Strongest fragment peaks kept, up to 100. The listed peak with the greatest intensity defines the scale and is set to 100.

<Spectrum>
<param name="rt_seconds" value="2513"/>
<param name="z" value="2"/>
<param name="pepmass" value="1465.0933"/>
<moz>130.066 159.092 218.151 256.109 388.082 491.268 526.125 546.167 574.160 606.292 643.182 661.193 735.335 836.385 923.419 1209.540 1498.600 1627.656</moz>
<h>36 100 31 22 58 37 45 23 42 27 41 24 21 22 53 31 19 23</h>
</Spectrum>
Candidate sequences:
1. C(pyrocam)DEWSVNSGGNIEC(cam)ESAQSTEDC(cam)IAK, 40%
Observed mass: 2928.172 Da
Peak assignments: y2 = 218.151 | y4 = 491.268 | y5 = 606.292 | y6 = 735.335 | y7 = 836.385 | y8 = 923.419 | y11 = 1209.540 | y13 = 1498.600 | y14 = 1627.656 | b3 = 388.082 | b4 = 574.160 | b5 = 661.193 | b5-H2O = 643.182 | a4 = 546.167 | immonium W = 159.092

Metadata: Origin (species): Equus caballus. Recorded for this sample: material: synovial fluid; extract: native (no depletion). Digestion protease: trypsin. These spectra were measured on Q Exactive.